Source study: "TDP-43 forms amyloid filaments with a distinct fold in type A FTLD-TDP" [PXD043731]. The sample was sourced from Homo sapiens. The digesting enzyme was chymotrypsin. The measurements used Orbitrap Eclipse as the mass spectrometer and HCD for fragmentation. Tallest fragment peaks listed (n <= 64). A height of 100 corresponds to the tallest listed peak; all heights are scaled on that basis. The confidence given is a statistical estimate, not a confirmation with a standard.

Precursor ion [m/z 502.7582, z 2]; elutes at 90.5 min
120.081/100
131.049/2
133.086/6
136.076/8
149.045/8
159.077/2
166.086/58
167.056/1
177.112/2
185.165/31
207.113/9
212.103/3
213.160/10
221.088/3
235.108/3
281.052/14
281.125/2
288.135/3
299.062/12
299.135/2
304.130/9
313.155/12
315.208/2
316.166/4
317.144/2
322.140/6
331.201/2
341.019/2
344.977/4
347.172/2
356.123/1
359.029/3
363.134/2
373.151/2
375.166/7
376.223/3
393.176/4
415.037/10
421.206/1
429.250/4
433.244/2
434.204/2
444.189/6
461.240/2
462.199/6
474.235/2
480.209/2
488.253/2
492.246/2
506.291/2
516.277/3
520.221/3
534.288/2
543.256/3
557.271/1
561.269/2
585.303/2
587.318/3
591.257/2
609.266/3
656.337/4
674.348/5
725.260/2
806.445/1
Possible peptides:
* VIYGTASFF 0.99
PTMs: none; Theoretical neutral mass: 1003.5015 Da; Precursor error: +0.4 ppm; Cleavages seen: 6 of 8; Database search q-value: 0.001; Taxon: Homo sapiens; Neutral mass: 1003.502 Da; Order taken from the database: V1-I2, A6-S7
What each peak is:
* 120.081 = Imm-F
* 136.076 = Imm-Y
* 159.077 = internal-GT
* 166.086 = y1
* 185.165 = a2
* 207.113 = internal-SF-CO
* 213.160 = b2
* 235.108 = internal-SF
* 304.130 = internal-YGT-H2O
* 313.155 = y2
* 317.144 = internal-GTAS
* 322.140 = internal-YGT
* 376.223 = b3
* 393.176 = internal-YGTA
* 433.244 = b4
* 516.277 = b5-H2O
* 534.288 = b5
* 587.318 = b6-H2O
* 674.348 = b7-H2O